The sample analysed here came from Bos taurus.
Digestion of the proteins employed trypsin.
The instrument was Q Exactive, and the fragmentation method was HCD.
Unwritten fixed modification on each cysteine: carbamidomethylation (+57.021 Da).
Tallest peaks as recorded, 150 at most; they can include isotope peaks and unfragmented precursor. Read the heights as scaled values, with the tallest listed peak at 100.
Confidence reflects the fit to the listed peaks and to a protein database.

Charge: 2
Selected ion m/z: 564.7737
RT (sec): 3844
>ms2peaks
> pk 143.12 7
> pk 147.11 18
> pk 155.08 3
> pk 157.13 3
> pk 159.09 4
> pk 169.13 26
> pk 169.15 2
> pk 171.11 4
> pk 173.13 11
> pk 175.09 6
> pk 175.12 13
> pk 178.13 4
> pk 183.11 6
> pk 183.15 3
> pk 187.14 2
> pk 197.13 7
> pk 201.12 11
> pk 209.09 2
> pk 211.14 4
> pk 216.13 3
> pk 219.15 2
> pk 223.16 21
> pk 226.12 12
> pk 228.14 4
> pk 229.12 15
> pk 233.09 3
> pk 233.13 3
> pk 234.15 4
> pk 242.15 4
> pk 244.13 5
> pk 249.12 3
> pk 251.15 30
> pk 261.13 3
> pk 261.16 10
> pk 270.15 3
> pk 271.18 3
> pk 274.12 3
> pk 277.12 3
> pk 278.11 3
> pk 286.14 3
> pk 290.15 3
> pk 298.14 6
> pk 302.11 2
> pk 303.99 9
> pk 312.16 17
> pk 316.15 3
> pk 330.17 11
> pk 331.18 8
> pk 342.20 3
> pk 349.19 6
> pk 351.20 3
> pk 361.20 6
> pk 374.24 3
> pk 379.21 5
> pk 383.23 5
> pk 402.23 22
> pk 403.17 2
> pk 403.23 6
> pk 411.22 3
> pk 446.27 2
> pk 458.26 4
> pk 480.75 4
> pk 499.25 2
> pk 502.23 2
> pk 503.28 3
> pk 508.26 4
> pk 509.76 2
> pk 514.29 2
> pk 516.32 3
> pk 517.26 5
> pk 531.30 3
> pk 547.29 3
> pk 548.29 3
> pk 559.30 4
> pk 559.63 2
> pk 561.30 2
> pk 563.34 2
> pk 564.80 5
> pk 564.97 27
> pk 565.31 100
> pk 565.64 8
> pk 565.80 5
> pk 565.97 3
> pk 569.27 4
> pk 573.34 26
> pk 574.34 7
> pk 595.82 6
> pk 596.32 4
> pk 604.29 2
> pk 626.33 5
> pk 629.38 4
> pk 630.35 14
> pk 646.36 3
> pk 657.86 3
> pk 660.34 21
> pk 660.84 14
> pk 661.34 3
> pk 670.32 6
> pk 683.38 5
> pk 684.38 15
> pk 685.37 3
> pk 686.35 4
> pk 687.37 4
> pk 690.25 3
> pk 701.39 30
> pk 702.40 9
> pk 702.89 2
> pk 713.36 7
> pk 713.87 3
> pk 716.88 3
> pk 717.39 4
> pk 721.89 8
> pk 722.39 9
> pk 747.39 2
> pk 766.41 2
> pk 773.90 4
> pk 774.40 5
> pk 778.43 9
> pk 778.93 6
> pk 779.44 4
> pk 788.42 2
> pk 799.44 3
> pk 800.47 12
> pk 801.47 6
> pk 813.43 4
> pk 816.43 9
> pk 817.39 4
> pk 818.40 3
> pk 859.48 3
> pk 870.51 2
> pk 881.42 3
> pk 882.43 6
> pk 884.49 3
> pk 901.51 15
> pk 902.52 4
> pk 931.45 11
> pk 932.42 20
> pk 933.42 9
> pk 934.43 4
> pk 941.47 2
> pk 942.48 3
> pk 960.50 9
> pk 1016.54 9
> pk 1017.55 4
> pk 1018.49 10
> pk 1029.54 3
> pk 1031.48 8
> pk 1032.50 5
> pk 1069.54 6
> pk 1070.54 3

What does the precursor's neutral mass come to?
1127.533 Da, from (m/z − 1.00728) × 2.

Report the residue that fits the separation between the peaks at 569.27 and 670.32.
The gap amounts to 101.05; the matching residue is threonine (T) at residue mass 101.05.

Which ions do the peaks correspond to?
147.11 is y1, 349.19 is y2, 569.27 is y4, 670.32 is y5, 817.39 is y6, 932.42 is y7, 1031.48 is y8, 197.13 is b2, 312.16 is b3, 331.18 is y2-H2O, 169.13 is a2, 159.09 is imm. W, 818.40 is y6 iso1, 933.42 is y7 iso1, 934.43 is y7 iso2

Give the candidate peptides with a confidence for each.
PVDFTGYW[Oxidation]K
Probability correct: 90%

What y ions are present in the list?
y1, y2, y4, y5, y6, y7 and y8.

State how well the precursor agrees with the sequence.
From the calculated m/z, 564.7717, an error of +3.6 ppm follows.

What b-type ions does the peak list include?
b2 and b3.